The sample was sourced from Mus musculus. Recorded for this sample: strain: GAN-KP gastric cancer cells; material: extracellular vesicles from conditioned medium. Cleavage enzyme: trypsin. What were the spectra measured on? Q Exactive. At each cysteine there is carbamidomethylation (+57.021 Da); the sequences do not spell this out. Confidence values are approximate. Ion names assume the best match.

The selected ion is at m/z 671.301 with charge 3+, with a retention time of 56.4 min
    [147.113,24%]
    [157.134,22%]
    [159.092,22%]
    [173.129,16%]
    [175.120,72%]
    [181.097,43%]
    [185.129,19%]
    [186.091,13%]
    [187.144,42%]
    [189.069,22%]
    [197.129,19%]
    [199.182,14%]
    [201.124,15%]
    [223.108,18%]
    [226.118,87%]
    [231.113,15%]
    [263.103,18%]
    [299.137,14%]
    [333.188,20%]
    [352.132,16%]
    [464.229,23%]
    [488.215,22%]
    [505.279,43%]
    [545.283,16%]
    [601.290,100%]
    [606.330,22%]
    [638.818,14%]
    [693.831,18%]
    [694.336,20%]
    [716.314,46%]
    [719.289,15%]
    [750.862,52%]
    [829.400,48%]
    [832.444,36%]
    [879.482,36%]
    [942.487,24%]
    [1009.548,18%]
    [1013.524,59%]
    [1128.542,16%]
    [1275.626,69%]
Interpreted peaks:
175.12	y(1)
333.19	y(3)
464.23	y(4)
601.29	y(5)
716.31	y(6)
829.40	y(7)
942.49	y(8)
1013.52	y(9)
1128.54	y(10)
1275.63	y(11)
750.86	y(13)++
189.07	b(2)
352.13	b(3)
693.83	y(12)-NH3++
157.13	internal-AL-CO
185.13	internal-AL
226.12	internal-PQ
263.10	internal-FD
488.22	internal-PQFD
694.34	y(12)-NH3++ M+1
Peptide matches:
1) MGYCPQFDALLDHMTGR | firm
Molecular formula: C86H130N24O26S3; Theoretical neutral mass: 2010.8750 Da; Share of listed intensity explained: 63%; Backbone bonds with an ion: 13 of 16; Source protein: Phospholipid-transporting ATPase ABCA3 (Abca3, Q8R420)